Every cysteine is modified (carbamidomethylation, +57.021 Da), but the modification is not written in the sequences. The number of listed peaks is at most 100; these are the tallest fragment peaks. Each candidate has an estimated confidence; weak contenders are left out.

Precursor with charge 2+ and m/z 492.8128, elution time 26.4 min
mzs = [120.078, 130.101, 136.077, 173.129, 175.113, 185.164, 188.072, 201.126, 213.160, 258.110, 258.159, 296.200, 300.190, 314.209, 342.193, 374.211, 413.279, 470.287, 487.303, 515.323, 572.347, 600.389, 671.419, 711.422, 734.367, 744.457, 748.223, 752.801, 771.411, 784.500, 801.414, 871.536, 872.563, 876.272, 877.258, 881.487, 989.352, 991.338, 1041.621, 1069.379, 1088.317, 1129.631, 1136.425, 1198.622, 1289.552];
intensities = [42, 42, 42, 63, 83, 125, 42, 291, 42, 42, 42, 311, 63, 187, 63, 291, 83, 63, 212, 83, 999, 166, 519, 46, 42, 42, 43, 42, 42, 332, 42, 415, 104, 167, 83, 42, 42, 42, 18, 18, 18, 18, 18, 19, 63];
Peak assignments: {"173.129": "a2", "185.164": "internal-LV-CO", "201.126": "b2", "213.160": "internal-LV", "296.200": "b3-H2O", "300.190": "internal-SLV", "314.209": "b3", "413.279": "b4", "515.323": "y4", "572.347": "y5", "671.419": "y6", "784.500": "y7", "871.536": "y8"}
Peptide: LSLVGNILR
Confidence: 0.99
Other possibilities: nothing close
Mass error: -1.7 ppm
Explained intensity: 63%
Cleavages seen: 5 of 8
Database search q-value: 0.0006
Measured neutral mass: 983.611 Da

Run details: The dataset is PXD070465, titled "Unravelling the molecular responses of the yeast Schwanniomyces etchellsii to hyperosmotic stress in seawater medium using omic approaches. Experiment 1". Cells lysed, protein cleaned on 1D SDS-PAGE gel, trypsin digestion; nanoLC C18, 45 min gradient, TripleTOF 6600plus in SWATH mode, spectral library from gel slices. Sample details: organism: Schwanniomyces etchellsii; strain: CECT 11406; material: yeast cells. The protein sample was treated with trypsin for digestion. The peptides were measured on TripleTOF 6600+.